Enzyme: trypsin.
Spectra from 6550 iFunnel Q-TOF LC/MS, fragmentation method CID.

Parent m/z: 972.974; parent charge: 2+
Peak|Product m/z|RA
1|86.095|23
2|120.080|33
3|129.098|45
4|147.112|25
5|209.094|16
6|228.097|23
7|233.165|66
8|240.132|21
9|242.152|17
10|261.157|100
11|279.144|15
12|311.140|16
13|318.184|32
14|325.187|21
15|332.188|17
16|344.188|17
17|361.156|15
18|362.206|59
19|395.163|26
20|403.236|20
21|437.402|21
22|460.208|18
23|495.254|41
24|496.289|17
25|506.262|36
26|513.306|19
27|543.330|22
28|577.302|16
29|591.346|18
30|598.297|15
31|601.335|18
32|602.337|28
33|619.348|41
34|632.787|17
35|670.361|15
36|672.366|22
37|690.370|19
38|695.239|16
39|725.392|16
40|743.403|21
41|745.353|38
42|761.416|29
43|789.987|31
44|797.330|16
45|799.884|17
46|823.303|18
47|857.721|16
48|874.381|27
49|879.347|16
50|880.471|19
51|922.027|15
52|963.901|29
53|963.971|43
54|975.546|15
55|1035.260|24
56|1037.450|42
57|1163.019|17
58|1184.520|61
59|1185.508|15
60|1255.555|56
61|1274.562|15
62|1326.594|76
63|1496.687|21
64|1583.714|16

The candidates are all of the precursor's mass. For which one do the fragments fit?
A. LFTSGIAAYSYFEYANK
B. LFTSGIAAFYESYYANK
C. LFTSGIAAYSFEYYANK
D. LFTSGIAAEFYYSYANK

It's B: LFTSGIAAFYESYYANK.

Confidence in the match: 0.99
Assignments: b2 at 261.157, y11 at 1326.594, a2 at 233.165, y9 at 1184.520, b3 at 362.206, y10 at 1255.555, precursor-H2O++ at 963.971, y8 at 1037.450, y4 at 495.254, b6 at 619.348, y6 at 745.353, b5 at 506.262, immonium F at 120.080, b8 at 761.416, y7 at 874.381, y1 at 147.112, immonium L/I at 86.095, b7-H2O at 672.366, y13 at 1496.687, b8-H2O at 743.403, b7 at 690.370, a6 at 591.346, b6-H2O at 601.335, y3 at 332.188, y14 at 1583.714, FY internal at 311.140